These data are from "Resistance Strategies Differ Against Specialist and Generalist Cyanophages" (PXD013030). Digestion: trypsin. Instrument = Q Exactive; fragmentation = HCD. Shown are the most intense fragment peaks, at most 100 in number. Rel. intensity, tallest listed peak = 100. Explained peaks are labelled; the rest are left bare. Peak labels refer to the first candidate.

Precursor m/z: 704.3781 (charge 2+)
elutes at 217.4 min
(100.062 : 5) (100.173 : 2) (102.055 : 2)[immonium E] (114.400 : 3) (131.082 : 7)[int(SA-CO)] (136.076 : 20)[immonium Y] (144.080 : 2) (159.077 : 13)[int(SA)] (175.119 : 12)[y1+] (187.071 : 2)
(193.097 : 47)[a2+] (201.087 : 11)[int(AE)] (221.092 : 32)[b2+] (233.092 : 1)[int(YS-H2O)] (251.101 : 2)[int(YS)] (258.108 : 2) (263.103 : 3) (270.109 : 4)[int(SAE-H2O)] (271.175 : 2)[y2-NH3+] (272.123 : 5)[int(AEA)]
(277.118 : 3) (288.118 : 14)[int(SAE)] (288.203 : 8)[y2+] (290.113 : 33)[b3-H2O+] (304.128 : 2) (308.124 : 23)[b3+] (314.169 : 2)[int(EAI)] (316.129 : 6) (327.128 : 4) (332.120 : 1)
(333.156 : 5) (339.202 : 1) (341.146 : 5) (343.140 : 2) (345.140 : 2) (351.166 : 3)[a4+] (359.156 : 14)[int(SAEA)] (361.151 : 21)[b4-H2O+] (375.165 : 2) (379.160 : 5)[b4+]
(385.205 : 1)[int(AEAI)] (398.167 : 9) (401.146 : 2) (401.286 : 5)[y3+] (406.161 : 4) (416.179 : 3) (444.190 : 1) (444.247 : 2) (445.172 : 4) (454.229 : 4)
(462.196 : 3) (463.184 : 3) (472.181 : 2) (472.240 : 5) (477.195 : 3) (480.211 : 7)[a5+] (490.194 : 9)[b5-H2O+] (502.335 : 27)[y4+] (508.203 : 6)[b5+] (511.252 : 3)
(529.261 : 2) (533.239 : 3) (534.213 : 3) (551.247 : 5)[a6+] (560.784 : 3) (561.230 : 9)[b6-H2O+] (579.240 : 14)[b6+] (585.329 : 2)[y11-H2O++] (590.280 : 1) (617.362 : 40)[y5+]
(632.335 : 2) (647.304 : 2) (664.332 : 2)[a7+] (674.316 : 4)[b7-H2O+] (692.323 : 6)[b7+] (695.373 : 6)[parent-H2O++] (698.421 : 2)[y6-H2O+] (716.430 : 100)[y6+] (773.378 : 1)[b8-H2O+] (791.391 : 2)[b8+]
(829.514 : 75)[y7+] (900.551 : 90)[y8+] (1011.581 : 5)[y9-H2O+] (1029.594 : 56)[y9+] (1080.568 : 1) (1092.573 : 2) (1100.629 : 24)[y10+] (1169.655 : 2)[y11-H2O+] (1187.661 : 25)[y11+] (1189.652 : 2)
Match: GYSAEAIVDTILR - 99%
Mods: none
Mass error: +0.8 ppm
Bond coverage: 11 of 12